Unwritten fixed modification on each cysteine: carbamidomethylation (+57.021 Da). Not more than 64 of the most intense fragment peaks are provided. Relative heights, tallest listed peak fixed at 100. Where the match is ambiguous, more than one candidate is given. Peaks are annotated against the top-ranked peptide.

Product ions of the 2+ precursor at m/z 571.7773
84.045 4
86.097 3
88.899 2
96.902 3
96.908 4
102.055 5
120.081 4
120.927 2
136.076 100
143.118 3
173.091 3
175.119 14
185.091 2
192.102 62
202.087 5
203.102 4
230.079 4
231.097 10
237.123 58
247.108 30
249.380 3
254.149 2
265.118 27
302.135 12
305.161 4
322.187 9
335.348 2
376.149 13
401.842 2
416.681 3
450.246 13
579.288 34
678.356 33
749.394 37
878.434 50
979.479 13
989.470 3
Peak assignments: 84.045 -> imm(E-H2O) | 102.055 -> imm(E) | 120.081 -> imm(F) | 136.076 -> imm(Y) | 175.119 -> y1 | 203.102 -> int. TE-CO | 231.097 -> int. TE | 237.123 -> a2 | 247.108 -> b2-H2O | 265.118 -> b2 | 302.135 -> int. TEA | 305.161 -> y2-NH3 | 322.187 -> y2 | 376.149 -> b3-H2O | 450.246 -> y3 | 579.288 -> y4 | 678.356 -> y5 | 749.394 -> y6 | 878.434 -> y7 | 979.479 -> y8
Peptide: YTEAVEQFR
Posterior probability: 0.99
PTMs: none | Explained intensity: 81% | Bond coverage: 8 of 8 | Observed mass: 1141.540 Da | Stretches of unproven order: none

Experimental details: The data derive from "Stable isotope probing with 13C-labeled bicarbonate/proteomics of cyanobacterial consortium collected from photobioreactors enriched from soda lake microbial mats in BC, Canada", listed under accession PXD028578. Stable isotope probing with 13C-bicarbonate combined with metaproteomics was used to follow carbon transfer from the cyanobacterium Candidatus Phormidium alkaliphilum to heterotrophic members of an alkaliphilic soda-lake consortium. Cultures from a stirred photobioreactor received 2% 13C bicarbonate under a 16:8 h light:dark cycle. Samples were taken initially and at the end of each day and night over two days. The sample: organism: cyanobacterial consortium (Candidatus Phormidium alkaliphilum with heterotrophic bacteria); material: cell pellet; treatment: 13C-bicarbonate (2% 13C); setting: stirred photobioreactor, 16:8 h light:dark. The protease here was trypsin. Fragment spectra were generated by HCD and measured on Q Exactive.